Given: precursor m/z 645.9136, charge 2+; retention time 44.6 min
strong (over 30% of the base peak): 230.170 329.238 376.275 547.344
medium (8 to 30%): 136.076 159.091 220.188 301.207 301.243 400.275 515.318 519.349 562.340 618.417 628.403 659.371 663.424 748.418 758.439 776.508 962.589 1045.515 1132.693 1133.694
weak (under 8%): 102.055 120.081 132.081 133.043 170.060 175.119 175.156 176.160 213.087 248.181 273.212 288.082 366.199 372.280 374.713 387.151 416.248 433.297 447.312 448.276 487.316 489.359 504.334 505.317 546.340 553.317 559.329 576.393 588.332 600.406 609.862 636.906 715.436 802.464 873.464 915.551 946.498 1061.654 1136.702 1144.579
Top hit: (+229.16)-VWISSIK(+229.16) - near certain
Monoisotopic mass: 1289.8113 Da | Mass error: +1.0 ppm | Intensity explained: 39% | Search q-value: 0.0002 | Measured neutral mass: 1289.813 Da | Order not fixed by the main ion series: none
Ions assigned:
imm W: 159.09
tag ion: 230.17
a1: 301.24
b1: 329.24
y1: 376.28
y2: 489.36
b2: 515.32
y3: 576.39
a3: 600.41
b3: 628.40
precursor-H2O++: 636.91
y4: 663.42
b4: 715.44
y5: 776.51
b5: 802.46
b6: 915.55
y6: 962.59

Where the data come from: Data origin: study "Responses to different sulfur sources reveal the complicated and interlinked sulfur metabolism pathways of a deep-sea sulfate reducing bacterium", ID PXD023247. Sample from Oceanidesulfovibrio marinus. Experimental condition: run type: fraction series; strain: CS1; material: cells. Proteins were subjected to digestion with trypsin. Spectra were acquired by HCD fragmentation; the instrument was Q Exactive Plus.